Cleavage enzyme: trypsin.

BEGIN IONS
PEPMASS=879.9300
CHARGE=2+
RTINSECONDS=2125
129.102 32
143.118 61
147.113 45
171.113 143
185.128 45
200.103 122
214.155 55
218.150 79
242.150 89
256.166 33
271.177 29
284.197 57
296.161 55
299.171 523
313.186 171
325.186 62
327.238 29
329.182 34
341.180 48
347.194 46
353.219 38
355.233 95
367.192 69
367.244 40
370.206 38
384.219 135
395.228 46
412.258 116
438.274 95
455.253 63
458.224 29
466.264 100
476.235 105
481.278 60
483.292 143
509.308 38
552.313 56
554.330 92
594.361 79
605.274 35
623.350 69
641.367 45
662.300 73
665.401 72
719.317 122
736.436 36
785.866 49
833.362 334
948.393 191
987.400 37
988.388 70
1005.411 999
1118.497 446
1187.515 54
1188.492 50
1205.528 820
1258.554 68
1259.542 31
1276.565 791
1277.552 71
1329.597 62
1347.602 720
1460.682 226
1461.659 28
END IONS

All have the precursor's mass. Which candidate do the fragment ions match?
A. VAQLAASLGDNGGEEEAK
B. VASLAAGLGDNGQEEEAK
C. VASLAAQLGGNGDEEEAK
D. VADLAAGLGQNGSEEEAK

The answer is A, VAQLAASLGDNGGEEEAK.

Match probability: 0.99
Peaks accounted for:
  1005.41 y10
  1205.53 y12
  1276.57 y13
  1347.60 y14
  299.17 b3
  1118.50 y11
  833.36 y8
  1460.68 y15
  948.39 y9
  313.19 internal AQL
  483.29 b5
  171.11 b2
  719.32 y7
  200.10 internal AQ
  412.26 b4
  476.24 y4
  466.26 b5-NH3
  554.33 b6
  242.15 internal QL
  218.15 y2
  662.30 y6
  988.39 y10-NH3
  623.35 b7-H2O
  1258.55 y13-H2O
  1329.60 y14-H2O
  143.12 a2
  214.16 internal QL-CO
  1187.52 y12-H2O
  1188.49 y12-NH3
  785.87 y16-H2O 2+
  395.23 b4-NH3
  347.19 y3
  185.13 internal LA
  641.37 b7
  147.11 y1
  987.40 y10-H2O
  736.44 b8-H2O
  605.27 y5
  329.18 y3-H2O
  256.17 internal LAA
  129.10 y1-H2O
  1259.54 y13-NH3
  458.22 y4-H2O
  271.18 a3